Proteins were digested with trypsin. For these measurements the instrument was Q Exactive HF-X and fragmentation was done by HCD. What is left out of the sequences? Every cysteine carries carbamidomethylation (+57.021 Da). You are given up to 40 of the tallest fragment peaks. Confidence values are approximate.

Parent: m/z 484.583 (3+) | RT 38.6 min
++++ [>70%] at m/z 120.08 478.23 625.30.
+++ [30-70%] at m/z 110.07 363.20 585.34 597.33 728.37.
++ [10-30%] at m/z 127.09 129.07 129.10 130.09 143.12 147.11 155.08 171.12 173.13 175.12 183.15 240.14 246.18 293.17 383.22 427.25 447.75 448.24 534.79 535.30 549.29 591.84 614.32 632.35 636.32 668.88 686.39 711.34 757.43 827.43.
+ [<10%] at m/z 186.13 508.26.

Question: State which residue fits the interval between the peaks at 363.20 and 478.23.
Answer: They sit 115.03 apart, and that matches aspartate (D) (residue mass 115.03).

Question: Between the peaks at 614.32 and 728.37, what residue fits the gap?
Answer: The gap is 114.05, which matches asparagine (N), residue mass 114.04.

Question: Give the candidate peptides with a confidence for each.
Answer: KEELGGNVFDSTR (prob. 99%)

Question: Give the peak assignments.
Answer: 120.08 is imm(F) | 143.12 is LG-CO internal | 171.12 is LG internal | 175.12 is y1 | 240.14 is b2-H2O | 363.20 is y3 | 478.23 is y4 | 614.32 is b6 | 625.30 is y5 | 711.34 is b7-NH3 | 728.37 is b7 | 827.43 is b8